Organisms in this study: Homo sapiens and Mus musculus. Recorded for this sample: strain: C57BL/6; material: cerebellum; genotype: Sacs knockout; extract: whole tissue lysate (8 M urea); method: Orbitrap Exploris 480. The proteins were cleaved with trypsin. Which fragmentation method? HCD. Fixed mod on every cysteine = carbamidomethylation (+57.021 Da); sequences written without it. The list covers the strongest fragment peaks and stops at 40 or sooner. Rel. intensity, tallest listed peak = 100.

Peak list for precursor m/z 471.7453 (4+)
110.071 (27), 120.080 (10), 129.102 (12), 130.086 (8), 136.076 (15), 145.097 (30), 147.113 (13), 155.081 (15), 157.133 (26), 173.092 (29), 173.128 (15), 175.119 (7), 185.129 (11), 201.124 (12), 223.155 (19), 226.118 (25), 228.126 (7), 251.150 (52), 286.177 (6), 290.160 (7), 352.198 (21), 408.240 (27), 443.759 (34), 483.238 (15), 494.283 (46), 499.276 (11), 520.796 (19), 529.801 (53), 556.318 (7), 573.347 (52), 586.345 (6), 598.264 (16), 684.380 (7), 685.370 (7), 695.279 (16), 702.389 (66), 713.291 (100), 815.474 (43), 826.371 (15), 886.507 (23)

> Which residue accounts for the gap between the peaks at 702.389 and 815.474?
The gap equals 113.085 and corresponds to leucine or isoleucine (L/I), which has a residue mass of 113.084.

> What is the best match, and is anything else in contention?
{"HLTMDDLATALEGNRVK": 0.99}

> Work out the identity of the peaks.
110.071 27 H immonium
120.080 10 unknown
129.102 12 y1-18
130.086 8 y1-17
136.076 15 unknown
145.097 30 int(AT-28)
147.113 13 y1
155.081 15 int(AT-18)
157.133 26 int(LA-28)
173.092 29 int(AT)
173.128 15 unknown
175.119 7 unknown
185.129 11 int(LA)
201.124 12 unknown
223.155 19 a2
226.118 25 unknown
228.126 7 unknown
251.150 52 b2
286.177 6 int(LAT)
290.160 7 unknown
352.198 21 b3
408.240 27 y7^2+
443.759 34 y8^2+
483.238 15 b4
494.283 46 y9^2+
499.276 11 unknown
520.796 19 y10-18^2+
529.801 53 y10^2+
556.318 7 y5-17
573.347 52 y5
586.345 6 y11^2+
598.264 16 b5
684.380 7 y6-18
685.370 7 unknown
695.279 16 b6-18
702.389 66 y6
713.291 100 b6
815.474 43 y7
826.371 15 b7
886.507 23 y8

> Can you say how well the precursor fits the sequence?
Theoretical m/z = 471.7466, thus error = -2.7 ppm.

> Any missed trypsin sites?
1, C-terminal to R15.

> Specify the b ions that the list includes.
b2, b3, b4, b5, b6 and b7.